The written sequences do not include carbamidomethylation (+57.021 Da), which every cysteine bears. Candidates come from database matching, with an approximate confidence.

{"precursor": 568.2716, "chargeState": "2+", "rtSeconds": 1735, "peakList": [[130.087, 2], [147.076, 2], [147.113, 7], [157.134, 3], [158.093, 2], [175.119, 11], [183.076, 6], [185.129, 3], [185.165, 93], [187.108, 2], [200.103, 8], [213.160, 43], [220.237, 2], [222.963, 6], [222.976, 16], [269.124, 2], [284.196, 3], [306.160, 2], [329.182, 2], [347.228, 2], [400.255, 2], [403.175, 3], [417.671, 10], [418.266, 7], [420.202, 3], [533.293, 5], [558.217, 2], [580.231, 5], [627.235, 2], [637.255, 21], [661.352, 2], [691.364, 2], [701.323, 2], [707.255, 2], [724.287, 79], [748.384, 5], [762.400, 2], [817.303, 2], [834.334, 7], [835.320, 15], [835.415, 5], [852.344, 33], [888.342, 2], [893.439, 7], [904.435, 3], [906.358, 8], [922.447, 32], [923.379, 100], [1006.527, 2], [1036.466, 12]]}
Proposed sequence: VLAQSGCNMR
Posterior probability: 99%
Formula: C44H78N16O15S2 | Calculated mass: 1134.5274 Da | Mass error: +1.1 ppm | Bond coverage: 9 of 9 | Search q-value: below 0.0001 | Taxon: Cajanus cajan
Fragment matches: 157.134: int(LA-CO); 158.093: y(1)-NH3; 175.119: y(1); 185.129: int(LA); 185.165: a(2); 200.103: int(AQ); 213.160: b(2); 284.196: b(3); 306.160: y(2); 403.175: y(3)-NH3; 417.671: y(7)-H2O^2; 420.202: y(3); 580.231: y(4); 637.255: y(5); 707.255: y(6)-NH3; 724.287: y(6); 834.334: y(7)-H2O; 835.320: y(7)-NH3; 852.344: y(7); 906.358: y(8)-NH3; 923.379: y(8); 1036.466: y(9)
Apparently also in the isolation window: LVSSSQDGTIK (2+), giving 147.113: y(1); 418.266: y(4); 533.293: y(5); 661.352: y(6); 748.384: y(7); 835.415: y(8); 922.447: y(9)

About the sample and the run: Material from Cajanus cajan was analysed. The sample: material: leaf. Cleaved with trypsin. MS used: Q Exactive HF.